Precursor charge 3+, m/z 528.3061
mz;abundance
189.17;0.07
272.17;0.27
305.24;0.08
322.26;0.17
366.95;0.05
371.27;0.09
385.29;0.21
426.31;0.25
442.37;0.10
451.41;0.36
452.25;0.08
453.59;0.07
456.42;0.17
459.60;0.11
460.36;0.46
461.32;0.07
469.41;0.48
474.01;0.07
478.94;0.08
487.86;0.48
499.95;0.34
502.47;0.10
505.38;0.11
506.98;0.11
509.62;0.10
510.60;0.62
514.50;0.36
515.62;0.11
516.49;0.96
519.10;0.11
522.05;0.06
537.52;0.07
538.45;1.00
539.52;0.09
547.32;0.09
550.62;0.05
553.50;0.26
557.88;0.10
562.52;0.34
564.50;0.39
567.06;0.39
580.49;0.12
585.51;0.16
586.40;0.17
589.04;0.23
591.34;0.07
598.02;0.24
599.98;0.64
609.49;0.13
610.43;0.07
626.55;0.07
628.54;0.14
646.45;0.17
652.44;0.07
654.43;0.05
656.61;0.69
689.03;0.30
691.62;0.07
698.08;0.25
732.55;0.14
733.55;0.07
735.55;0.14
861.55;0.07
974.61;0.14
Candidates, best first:
1. STSLASVSQLASK[+304.2071] (0.99)
Theoretical neutral mass: 1581.8898 Da
Mass error: +4.2 ppm
Cleavages seen: 10 of 12
Protein: CDKN2A-interacting protein (CDKN2AIP, Q9NXV6)
Precursor neutral mass: 1581.896 Da
What each peak is:
y1: 451.41
y2: 538.45
y3: 609.49
y3++: 305.24
y6++: 469.41
y7++: 519.10
y8++: 562.52
y9++: 598.02
y10++: 654.43
y11++: 698.08
b2: 189.17
b5: 460.36
b6: 547.32
b7: 646.45
b9: 861.55
b10: 974.61
b10++: 487.86
b12++: 567.06
y3-H2O: 591.34
y9-H2O++: 589.04
b4-H2O: 371.27
b5-H2O: 442.37
b10-H2O++: 478.94
b11-H2O++: 514.50
b12-H2O++: 557.88
y1 13C: 452.25
b5 13C: 461.32
y2 13C: 539.52
y3 13C: 610.43

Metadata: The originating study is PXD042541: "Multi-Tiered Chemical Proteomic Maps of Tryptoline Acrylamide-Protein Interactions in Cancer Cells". Sample source (organism): Homo sapiens. Sample details: strain: Ramos; material: cells. Protein cleavage by trypsin. Precursors were fragmented using CID. Fragment masses are of low resolution, good to about 0.5 m/z.